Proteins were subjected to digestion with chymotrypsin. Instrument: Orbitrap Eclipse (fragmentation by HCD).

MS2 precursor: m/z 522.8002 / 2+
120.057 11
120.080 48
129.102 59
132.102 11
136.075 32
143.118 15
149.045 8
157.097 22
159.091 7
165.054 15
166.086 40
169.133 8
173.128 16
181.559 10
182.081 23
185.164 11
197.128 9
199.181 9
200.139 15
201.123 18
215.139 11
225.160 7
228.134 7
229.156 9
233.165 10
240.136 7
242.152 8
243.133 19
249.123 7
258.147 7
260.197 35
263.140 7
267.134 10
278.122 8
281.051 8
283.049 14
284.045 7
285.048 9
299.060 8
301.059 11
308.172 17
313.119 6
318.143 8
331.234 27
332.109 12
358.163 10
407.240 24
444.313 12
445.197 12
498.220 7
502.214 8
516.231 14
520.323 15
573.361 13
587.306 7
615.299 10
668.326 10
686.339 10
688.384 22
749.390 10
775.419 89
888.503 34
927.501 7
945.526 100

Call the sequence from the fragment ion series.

The precursor at m/z 522.8002, charge 2+, has a neutral mass of 1043.586 Da.

y ladder, read from the C-terminal end, beginning with water plus a proton (19.018):
y1 132.102: +113.084 = L/I
y2 260.197: +128.095 = K
y3 331.234: +71.037 = A
y4 444.313: +113.079 = L/I
y5 573.361: +129.048 = E
y6 688.384: +115.023 = D
y7 775.419: +87.035 = S
y8 888.503: +113.084 = L/I
y9 945.526: +57.023 = G
From the end of the y ladder to the whole peptide (MH+): 99.07 = V

Peptide: VGLSDELAKL | calculated mass: 1043.586 Da. The ladders do not distinguish L from I.

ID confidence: 0.99
Explained peaks: 945.526 -> y9 | 775.419 -> y7 | 129.102 -> a2 | 260.197 -> y2 | 888.503 -> y8 | 331.234 -> y3 | 688.384 -> y6 | 157.097 -> b2 | 243.133 -> int. EL | 201.123 -> int. LS | 173.128 -> int. LS-28 | 200.139 -> int. AK | 573.361 -> y5 | 444.313 -> y4 | 332.109 -> int. SDE | 132.102 -> y1 | 215.139 -> int. EL-28 | 358.163 -> int. DEL | 258.147 -> int. GLS | 240.136 -> int. GLS-18